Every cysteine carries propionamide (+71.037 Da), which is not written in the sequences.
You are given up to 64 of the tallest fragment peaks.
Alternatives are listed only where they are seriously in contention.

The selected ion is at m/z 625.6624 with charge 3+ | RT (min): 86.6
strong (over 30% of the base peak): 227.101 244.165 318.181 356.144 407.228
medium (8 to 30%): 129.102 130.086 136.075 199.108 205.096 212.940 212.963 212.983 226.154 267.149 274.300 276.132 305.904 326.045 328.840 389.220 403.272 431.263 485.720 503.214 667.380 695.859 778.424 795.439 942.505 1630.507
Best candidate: FGLIPEEFFQFLYPK
Probability correct: 70%
Close rivals: FGLLPEEFFQFLYPK (prob. 30%)
Measured neutral mass: 1873.965 Da
Marked peaks, taking the likeliest candidate: y1-H2O (129.102), y1-NH3 (130.086), immonium Y (136.075), internal PE-CO (199.108), b2 (205.096), y2-H2O (226.154), internal PE (227.101), y2 (244.165), internal FQ (276.132), b3 (318.181), internal PEE (356.144), y3-H2O (389.220), a4 (403.272), y3 (407.228), b4 (431.263), internal PEEF (503.214), y5 (667.380), y6 (795.439), y7 (942.505)

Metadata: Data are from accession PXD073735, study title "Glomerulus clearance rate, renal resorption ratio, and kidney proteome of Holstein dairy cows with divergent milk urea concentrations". This one is from Bos taurus. Sample details: strain: German Holstein; material: kidney cortex and medulla; medium: total mixed ration, 15% crude protein. The protease used was trypsin. The experiment used Q Exactive HF as its mass spectrometer.